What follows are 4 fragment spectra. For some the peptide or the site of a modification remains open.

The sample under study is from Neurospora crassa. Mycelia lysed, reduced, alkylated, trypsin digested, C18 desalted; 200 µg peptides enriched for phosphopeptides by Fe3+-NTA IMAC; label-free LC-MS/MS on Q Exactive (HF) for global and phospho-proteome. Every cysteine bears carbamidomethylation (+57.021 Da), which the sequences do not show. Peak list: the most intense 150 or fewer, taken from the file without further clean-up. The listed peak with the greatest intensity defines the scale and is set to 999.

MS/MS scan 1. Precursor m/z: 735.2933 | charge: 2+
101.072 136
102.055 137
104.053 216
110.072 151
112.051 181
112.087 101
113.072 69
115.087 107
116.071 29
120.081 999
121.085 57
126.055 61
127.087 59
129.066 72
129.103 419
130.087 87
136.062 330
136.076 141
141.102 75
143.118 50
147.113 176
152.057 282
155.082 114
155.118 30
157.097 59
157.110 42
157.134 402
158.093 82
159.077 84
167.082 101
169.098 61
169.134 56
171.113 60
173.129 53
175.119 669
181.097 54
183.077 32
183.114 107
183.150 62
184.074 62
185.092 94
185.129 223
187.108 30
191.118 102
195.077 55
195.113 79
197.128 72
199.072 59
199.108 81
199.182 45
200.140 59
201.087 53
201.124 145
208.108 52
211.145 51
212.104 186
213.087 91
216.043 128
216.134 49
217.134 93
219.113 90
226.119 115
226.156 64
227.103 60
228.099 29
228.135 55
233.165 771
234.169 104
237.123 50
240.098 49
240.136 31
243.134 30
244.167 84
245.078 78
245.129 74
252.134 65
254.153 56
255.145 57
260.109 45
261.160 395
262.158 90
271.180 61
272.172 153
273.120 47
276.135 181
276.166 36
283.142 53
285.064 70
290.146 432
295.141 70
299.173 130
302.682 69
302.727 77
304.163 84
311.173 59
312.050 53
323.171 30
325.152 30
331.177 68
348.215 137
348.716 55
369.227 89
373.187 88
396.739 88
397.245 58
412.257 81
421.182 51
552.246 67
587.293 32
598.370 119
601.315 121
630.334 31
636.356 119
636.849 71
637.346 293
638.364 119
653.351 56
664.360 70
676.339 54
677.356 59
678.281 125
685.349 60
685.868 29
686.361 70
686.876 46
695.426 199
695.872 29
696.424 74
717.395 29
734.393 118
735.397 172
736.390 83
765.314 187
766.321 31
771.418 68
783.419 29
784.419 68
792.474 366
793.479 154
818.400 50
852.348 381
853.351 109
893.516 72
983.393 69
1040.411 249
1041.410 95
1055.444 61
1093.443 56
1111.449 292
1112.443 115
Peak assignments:
175.12 → y1
290.15 → y2
552.25 → y4
261.16 → b2
157.11 → y1-H2O
158.09 → y1-NH3
273.12 → y2-NH3
678.28 → y6-H3PO4
765.31 → y7-H3PO4
852.35 → y8-H3PO4
983.39 → y9-H3PO4
1040.41 → y10-H3PO4
1111.45 → y11-H3PO4
676.34 → b7-H2O
233.17 → a2
260.11 → int. AGM
276.14 → int. FAG
104.05 → Imm-M
112.09 → Imm-R-NH3
120.08 → Imm-F
121.09 → Imm-F+i
234.17 → a2+i
766.32 → y7-H3PO4+i
853.35 → y8-H3PO4+i
1041.41 → y10-H3PO4+i
1112.44 → y11-H3PO4+i
Proposed peptide: IFAGMSSGS(+79.97)FDDR
Certainty: fair
Also possible: IFAGMSS(+79.97)GSFDDR (speculative)

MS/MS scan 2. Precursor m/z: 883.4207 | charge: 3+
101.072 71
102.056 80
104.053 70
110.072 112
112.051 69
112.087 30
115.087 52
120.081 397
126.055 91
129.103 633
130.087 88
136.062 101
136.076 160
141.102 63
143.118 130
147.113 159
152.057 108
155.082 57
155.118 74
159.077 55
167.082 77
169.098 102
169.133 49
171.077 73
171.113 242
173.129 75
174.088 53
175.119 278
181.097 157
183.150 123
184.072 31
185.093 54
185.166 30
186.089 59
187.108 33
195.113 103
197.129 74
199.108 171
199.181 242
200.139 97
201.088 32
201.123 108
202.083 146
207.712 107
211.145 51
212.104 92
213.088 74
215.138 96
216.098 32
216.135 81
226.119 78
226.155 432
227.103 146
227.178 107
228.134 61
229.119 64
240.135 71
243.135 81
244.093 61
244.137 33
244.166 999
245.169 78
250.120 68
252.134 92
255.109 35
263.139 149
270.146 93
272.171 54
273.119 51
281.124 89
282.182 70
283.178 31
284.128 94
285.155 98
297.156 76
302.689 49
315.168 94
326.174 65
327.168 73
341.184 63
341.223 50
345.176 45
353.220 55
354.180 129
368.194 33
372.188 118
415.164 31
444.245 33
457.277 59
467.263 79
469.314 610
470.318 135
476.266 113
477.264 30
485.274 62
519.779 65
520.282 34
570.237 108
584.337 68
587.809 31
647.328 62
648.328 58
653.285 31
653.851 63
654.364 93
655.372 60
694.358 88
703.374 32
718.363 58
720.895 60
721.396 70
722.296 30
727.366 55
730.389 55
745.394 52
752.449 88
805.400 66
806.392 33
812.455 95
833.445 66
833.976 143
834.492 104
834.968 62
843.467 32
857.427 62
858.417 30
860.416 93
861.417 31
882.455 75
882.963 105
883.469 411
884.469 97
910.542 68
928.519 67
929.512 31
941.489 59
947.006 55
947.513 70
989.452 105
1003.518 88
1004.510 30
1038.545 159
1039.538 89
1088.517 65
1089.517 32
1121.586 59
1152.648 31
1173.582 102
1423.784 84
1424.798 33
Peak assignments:
147.11 → y1
244.17 → y2
469.31 → y4
812.46 → y7
941.49 → y8
1038.55 → y9
519.78 → y9^2
989.45 → y17^2
171.11 → b2
285.16 → b3
372.19 → b4
485.27 → b5
584.34 → b6
928.52 → b9
129.10 → y1-H2O
130.09 → y1-NH3
226.16 → y2-H2O
341.18 → y6-H2O^2
1121.59 → y10-H3PO4
354.18 → b4-H2O
467.26 → b5-H2O
805.40 → b16-H3PO4^2
143.12 → a2
457.28 → a5
255.11 → int. ANS-H2O
273.12 → int. ANS
284.13 → int. PAD
297.16 → int. NSI-H2O
315.17 → int. NSI
327.17 → int. SKE-H2O
345.18 → int. SKE
415.16 → int. PADM
444.25 → int. VSKE
570.24 → int. PELDD
102.06 → Imm-E
104.05 → Imm-M
245.17 → y2+i
470.32 → y4+i
520.28 → y9^2+i
929.51 → b9+i
1039.54 → y9+i
Proposed peptide: VANSIVSKEPADMST(+79.97)PELDDPKPK
Certainty: fair
Also possible: VANSIVSKEPADMS(+79.97)TPELDDPKPK (speculative)

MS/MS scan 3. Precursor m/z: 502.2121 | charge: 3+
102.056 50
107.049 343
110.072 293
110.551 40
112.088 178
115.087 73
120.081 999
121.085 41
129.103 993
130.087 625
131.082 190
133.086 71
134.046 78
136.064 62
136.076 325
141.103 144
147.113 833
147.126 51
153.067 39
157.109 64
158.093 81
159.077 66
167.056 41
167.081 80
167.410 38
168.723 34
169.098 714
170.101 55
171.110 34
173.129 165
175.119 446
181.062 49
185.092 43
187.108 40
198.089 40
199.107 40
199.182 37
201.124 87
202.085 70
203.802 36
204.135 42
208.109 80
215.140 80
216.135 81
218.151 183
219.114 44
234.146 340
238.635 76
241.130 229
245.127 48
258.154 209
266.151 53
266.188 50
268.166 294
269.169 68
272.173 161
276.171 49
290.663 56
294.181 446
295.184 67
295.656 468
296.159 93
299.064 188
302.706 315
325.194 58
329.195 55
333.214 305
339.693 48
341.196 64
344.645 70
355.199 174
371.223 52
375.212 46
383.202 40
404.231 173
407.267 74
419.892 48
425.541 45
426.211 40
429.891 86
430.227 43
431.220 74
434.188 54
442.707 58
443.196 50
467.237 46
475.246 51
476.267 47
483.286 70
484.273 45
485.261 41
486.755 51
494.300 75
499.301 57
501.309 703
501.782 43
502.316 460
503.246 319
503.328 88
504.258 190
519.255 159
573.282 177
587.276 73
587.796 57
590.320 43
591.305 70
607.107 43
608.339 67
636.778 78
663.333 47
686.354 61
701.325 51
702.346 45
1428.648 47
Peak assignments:
147.11 → y1
294.18 → y2
407.27 → y3
204.14 → y3^2
494.30 → y4
608.34 → y5
258.15 → b2
129.10 → y1-H2O
130.09 → y1-NH3
276.17 → y2-H2O
590.32 → y5-H2O
591.31 → y5-NH3
443.20 → y7-H2O^2
241.13 → b2-NH3
341.20 → b3-H3PO4
504.26 → b4-H3PO4
112.09 → Imm-R-NH3
120.08 → Imm-F
136.08 → Imm-Y
121.09 → Imm-F+i
295.18 → y2+i
Proposed peptide: TRT(+79.97)YS(+79.97)QNSLFK
Certainty: good
Also possible: TRTYS(+79.97)QNS(+79.97)LFK (speculative)
PTMs: phosphorylation on T3 and phosphorylation on S5; Theoretical neutral mass: 1503.6160 Da; Share of listed intensity explained: 35%; Bond coverage: 6 of 10

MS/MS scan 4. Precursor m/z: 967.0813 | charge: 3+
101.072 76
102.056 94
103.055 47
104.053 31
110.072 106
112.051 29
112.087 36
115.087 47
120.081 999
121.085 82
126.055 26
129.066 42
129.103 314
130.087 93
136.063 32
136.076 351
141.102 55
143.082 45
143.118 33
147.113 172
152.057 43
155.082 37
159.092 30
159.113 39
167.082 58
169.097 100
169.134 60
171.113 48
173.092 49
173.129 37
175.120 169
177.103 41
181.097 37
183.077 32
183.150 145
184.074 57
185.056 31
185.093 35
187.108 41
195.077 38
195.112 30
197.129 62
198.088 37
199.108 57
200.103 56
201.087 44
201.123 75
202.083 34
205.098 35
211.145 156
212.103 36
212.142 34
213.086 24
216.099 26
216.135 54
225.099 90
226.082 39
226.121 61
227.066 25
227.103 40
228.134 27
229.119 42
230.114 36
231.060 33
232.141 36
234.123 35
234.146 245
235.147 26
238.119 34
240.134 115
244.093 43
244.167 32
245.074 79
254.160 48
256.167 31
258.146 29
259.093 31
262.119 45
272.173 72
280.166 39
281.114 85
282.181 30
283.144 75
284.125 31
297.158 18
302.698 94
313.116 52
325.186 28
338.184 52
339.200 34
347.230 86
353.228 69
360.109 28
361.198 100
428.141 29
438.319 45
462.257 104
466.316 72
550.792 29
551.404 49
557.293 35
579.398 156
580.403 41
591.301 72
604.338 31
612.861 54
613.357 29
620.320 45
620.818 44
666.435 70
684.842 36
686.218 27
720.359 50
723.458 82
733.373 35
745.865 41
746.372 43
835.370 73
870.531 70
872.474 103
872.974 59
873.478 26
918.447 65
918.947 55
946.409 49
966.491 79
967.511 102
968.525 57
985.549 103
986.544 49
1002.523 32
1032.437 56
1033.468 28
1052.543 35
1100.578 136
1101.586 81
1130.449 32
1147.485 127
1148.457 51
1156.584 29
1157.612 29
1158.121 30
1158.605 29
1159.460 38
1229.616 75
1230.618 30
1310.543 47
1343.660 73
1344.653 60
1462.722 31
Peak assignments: -
Proposed peptide: none found